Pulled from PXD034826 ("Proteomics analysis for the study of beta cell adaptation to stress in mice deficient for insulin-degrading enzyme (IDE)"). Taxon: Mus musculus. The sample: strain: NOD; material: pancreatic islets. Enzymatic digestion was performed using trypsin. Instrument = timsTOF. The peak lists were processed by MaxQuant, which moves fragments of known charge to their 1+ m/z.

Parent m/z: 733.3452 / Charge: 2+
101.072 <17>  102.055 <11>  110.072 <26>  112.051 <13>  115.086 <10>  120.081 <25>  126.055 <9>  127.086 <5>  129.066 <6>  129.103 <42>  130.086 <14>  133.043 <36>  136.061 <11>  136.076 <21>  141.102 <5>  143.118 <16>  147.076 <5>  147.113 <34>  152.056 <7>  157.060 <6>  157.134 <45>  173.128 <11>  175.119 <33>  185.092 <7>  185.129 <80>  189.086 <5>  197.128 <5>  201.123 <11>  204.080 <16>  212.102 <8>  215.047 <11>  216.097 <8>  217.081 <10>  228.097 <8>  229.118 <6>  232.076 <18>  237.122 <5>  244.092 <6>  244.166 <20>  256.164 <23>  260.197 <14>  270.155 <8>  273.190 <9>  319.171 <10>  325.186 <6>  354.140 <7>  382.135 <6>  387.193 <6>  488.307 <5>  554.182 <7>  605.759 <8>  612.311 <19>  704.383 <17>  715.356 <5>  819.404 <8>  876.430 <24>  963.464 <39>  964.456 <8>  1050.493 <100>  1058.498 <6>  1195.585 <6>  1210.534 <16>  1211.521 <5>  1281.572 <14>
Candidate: LAAC[Carbamidomethyl]SSGDTDEVLK
Match probability: 0.99
PTMs: carbamidomethylation on C4
Calculated monoisotopic mass: 1464.6766 Da
Mass error: -0.5 ppm
Bond coverage: 10 of 13
Species: Mus musculus
Labelled peaks: 102.06 [imm. E]; 129.10 [y1-18]; 130.09 [y1-17]; 133.04 [imm. C(cam)]; 147.11 [y1]; 157.13 [a2]; 185.13 [b2]; 189.09 [internal-DT-28]; 201.12 [internal-EV-28]; 204.08 [internal-AC[Carbamidomethyl]-28]; 217.08 [internal-DT]; 229.12 [internal-EV]; 232.08 [internal-AC[Carbamidomethyl]]; 256.16 [b3]; 260.20 [y2]; 488.31 [y4]; 605.76 [y11^2]; 704.38 [y6]; 819.40 [y7]; 876.43 [y8]; 963.46 [y9]; 1050.49 [y10]; 1210.53 [y11]; 1281.57 [y12]